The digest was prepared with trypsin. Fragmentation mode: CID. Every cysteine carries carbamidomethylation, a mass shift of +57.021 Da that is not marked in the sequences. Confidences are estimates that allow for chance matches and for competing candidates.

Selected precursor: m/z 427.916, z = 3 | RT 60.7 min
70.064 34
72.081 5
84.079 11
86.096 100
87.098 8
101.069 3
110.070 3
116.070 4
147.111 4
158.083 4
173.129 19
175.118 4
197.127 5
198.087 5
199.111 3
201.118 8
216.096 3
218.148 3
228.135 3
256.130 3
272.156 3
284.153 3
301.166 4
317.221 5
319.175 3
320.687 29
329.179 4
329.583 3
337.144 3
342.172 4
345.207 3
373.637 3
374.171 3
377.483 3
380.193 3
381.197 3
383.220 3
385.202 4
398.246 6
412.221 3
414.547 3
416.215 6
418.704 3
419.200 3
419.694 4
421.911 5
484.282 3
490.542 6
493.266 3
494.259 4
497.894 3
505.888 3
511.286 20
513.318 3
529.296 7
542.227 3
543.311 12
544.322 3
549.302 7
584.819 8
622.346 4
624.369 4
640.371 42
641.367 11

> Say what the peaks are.
147.111 → y(1)
218.148 → y(2)
317.221 → y(3)
543.311 → y(5)
272.156 → y(5)++
640.371 → y(6)
320.687 → y(6)++
416.215 → b(5)
529.296 → b(6)
622.346 → y(6)-H2O
511.286 → b(6)-H2O
624.369 → b(7)-H2O
173.129 → a(2)
421.911 → precursor-H2O+++
198.087 → int GTG-H2O
216.096 → int GTG
329.179 → int GTGI
494.259 → int PPEVA
70.064 → P immonium
72.081 → V immonium
84.079 → K-NH3 immonium
86.096 → L/I immonium

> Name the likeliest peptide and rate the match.
TVGTGILPPEVAK - good